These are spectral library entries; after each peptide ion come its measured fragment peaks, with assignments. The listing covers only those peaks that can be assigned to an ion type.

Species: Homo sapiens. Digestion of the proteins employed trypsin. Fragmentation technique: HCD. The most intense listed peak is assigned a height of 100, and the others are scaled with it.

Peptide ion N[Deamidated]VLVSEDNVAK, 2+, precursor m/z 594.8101
129.1029	14	y1-H2O
130.0867	5	y1-NH3
147.1129	11	y1
185.1650	17	internal-VL-CO
187.1075	50	a2
213.1602	5	internal-VL
215.1023	65	b2
218.1503	3	y2
328.1861	35	b3
431.2621	5	y4
446.1523	5	internal-SEDN
546.2890	11	y5
675.3265	5	y6
762.3609	100	y7
861.4288	57	y8
974.5215	34	y9
Confidence: near certain, 99%

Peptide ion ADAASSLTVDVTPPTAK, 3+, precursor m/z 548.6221
129.1025	17	y1-H2O
130.0861	9	y1-NH3
143.0815	3	internal-AA
147.1125	11	y1
159.0763	19	a2
171.1126	8	internal-TP-CO
181.0975	3	internal-TP-H2O
187.0715	30	b2
187.1075	13	internal-VD-CO
199.1076	5	internal-TP
201.1238	21	y2-NH3
215.1026	7	internal-VD
215.1390	3	internal-LT
218.1497	6	y2
230.1125	7	a3
252.1335	3	internal-PTA-H2O
257.1544	7	y5++
258.1086	24	b3
270.1447	8	internal-PTA
296.1595	7	internal-TPP
301.1505	3	a4
316.1481	10	internal-TVD
319.1975	3	y3
329.1445	6	b4
367.1964	6	internal-PPTA
416.2499	21	y4
485.2005	5	b6-H2O
495.2922	8	y5-H2O
503.2060	3	b6
513.3035	100	y5
598.2813	3	b7-H2O
614.3497	38	y6
699.3282	7	b8-H2O
713.4178	10	y7
810.4356	2	y8-H2O
828.4459	35	y8
Confidence: near certain, 99%